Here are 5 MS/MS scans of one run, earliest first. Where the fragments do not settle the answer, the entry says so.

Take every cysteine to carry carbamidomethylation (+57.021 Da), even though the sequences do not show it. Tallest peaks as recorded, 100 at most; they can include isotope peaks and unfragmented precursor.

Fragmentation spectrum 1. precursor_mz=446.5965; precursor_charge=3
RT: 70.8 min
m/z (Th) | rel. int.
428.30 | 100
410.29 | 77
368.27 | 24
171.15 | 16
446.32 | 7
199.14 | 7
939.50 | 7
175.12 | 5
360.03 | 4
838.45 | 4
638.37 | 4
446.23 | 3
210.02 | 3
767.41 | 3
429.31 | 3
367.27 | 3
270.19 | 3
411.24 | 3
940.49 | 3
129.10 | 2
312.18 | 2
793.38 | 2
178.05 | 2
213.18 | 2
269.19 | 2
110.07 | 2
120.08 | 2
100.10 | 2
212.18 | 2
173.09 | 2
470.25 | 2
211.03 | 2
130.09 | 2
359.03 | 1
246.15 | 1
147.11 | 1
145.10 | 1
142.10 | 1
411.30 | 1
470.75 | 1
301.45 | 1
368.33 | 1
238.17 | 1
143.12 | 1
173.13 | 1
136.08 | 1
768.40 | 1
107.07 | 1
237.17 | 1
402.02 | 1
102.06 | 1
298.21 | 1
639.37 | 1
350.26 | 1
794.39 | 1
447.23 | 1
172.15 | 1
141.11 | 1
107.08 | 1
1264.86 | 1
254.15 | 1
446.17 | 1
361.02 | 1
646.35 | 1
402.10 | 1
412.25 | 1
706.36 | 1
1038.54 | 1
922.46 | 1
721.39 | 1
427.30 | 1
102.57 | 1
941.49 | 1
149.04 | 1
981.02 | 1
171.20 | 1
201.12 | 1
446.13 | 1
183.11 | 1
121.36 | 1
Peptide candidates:
#1 VVVVTAENIVHR picked at isotope +2 (prob. 0.98)
Monoisotopic mass: 1334.7670 Da
Cleavages seen: 9 of 11
Measured neutral mass: 1336.768 Da (M+2 peak)
Fragment matches: y1 at 175.12, y2 at 312.18, y3 at 411.24, y5 at 638.37, y6 at 767.41, y7 at 838.45, y8 at 939.50, y8²⁺ at 470.25, b2 at 199.14, b3 at 298.21, y8-NH3 at 922.46, a2 at 171.15, imm E at 102.06, imm H at 110.07, a2 iso1 at 172.15, y3 iso1 at 412.25, y8²⁺ iso1 at 470.75, y8 iso1 at 940.49, y8 iso2 at 941.49

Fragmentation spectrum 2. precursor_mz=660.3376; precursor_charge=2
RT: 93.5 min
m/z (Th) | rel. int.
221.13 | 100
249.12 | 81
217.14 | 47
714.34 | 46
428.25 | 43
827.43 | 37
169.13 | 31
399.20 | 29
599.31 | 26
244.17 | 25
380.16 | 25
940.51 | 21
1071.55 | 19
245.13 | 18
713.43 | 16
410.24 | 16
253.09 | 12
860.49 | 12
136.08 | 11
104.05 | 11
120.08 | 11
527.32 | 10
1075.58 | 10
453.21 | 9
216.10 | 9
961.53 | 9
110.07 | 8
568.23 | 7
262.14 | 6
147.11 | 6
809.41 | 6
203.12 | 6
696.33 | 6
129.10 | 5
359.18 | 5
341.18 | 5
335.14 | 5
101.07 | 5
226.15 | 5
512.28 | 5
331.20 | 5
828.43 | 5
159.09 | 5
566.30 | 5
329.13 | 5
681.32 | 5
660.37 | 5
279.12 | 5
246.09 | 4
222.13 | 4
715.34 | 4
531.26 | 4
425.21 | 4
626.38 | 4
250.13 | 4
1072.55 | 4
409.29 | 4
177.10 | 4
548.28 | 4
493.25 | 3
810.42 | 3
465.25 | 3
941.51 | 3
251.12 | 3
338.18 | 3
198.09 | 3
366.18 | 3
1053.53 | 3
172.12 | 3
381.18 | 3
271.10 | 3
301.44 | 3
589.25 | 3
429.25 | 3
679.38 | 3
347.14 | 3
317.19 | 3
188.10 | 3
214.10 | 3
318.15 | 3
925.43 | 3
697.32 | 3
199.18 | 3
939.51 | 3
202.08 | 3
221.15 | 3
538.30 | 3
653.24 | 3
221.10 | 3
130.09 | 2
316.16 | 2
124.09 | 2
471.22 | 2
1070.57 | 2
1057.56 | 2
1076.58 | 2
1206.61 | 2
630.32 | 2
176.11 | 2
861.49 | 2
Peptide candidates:
#1 TFMLIN(deam)SLHDK (prob. 0.99)
Monoisotopic mass: 1318.6591 Da
Cleavages seen: 9 of 10
Measured neutral mass: 1318.661 Da
Fragment matches: y1 at 147.11, y2 at 262.14, y3 at 399.20, y4 at 512.28, y5 at 599.31, y6 at 714.34, y7 at 827.43, y8 at 940.51, y9 at 1071.55, b2 at 249.12, b3 at 380.16, b4 at 493.25, y1-H2O at 129.10, y1-NH3 at 130.09, y6-H2O at 696.33, y6-NH3 at 697.32, y7-H2O at 809.41, y9-H2O at 1053.53, a2 at 221.13, a4 at 465.25, ML-CO internal at 217.14, ML internal at 245.13, FM-CO internal at 251.12, HD internal at 253.09, FM internal at 279.12, SLH internal at 338.18, LHD internal at 366.18, N(deam)SLH internal at 453.21, imm M at 104.05, imm H at 110.07, imm F at 120.08, a2 iso1 at 222.13, b2 iso1 at 250.13, y6 iso1 at 715.34, y7-H2O iso1 at 810.42, y7 iso1 at 828.43, y8 iso1 at 941.51, y9 iso1 at 1072.55

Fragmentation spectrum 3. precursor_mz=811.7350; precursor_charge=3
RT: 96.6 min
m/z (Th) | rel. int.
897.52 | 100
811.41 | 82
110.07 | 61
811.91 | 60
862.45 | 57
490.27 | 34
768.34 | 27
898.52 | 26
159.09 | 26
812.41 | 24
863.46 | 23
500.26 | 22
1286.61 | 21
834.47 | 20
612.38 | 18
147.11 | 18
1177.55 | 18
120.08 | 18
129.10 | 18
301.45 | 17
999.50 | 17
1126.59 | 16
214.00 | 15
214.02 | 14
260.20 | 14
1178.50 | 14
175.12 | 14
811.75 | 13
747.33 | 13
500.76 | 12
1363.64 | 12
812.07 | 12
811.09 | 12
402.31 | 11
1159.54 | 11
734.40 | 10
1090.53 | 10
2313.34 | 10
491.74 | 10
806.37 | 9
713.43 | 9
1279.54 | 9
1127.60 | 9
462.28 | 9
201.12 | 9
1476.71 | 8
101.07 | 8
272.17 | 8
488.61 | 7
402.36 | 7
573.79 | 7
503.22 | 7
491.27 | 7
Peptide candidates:
#1 RFSVPFQHFCGGDPSTPIQVR picked at isotope +1 (prob. 0.99)
Monoisotopic mass: 2431.1855 Da
Cleavages seen: 11 of 20
Measured neutral mass: 2432.183 Da (M+1 peak)
Fragment matches: y1 at 175.12, y5 at 612.38, y6 at 713.43, y8 at 897.52, y11 at 1126.59, y12 at 1286.61, b4 at 490.27, b6 at 734.40, b7 at 862.45, b8 at 999.50, b8²⁺ at 500.26, b9²⁺ at 573.79, b11 at 1363.64, b13²⁺ at 768.34, b8-NH3²⁺ at 491.74, a4 at 462.28, prec³⁺ at 811.41, imm Q at 101.07, imm H at 110.07, imm F at 120.08, b8²⁺ iso1 at 500.76, prec³⁺ iso1 at 811.75, b7 iso1 at 863.46, y8 iso1 at 898.52, y11 iso1 at 1127.60

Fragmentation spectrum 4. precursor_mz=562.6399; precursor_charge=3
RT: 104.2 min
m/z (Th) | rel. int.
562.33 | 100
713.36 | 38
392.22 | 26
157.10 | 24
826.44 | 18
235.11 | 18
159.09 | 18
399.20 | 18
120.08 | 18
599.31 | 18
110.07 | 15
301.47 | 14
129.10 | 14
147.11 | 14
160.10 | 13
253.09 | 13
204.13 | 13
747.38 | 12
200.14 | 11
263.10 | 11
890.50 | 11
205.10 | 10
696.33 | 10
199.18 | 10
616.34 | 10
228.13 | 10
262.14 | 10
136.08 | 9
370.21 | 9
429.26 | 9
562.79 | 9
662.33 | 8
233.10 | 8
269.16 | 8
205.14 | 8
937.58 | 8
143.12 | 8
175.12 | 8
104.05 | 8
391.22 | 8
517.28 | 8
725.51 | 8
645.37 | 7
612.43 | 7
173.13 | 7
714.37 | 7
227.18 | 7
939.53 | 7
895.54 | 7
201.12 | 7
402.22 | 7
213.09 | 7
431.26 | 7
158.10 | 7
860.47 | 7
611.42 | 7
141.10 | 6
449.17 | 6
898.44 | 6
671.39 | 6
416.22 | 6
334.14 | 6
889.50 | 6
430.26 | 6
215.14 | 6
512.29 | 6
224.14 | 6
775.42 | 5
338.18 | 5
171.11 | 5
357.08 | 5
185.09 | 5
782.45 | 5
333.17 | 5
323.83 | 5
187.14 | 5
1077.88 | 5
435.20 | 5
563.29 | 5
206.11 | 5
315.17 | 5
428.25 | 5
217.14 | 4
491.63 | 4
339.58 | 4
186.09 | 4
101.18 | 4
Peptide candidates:
#1 (carb)-VPKTFMLINSLHDK (prob. 0.80)
Measured neutral mass: 1684.898 Da
Fragment matches: y1 at 147.11, y2 at 262.14, y3 at 399.20, y4 at 512.29, y5 at 599.31, y6 at 713.36, y7 at 826.44, y8 at 939.53, b5 at 616.34, b6 at 747.38, b7 at 860.47, y1-H2O at 129.10, y6-NH3 at 696.33, SLH internal at 338.18, imm M at 104.05, imm H at 110.07, imm F at 120.08, y6 iso1 at 714.37

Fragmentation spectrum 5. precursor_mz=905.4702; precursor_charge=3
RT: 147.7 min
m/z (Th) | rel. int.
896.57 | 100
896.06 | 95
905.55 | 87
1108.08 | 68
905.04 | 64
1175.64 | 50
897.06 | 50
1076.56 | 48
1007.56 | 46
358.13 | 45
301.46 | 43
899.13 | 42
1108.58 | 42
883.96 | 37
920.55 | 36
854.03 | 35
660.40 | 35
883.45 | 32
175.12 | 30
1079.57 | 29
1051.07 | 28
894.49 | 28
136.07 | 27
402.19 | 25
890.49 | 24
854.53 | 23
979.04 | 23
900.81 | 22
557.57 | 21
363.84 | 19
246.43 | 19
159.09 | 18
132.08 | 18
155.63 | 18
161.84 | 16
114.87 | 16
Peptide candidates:
#1 QGAGGQGGSGGLSQEDTLALLEGLVSRR picked at isotope +1 (prob. 0.60)
Measured neutral mass: 2713.389 Da (M+1 peak)
Fragment matches: y1 at 175.12, y18²⁺ at 979.04, y19²⁺ at 1007.56, y20²⁺ at 1051.07, y21²⁺ at 1079.57, y22²⁺ at 1108.08, prec-H2O³⁺ at 899.13, y22²⁺ iso1 at 1108.58

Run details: Origin (species): Sus scrofa domesticus. The protease used was trypsin. Peptides were fragmented with HCD and the spectra were recorded on Q Exactive HF.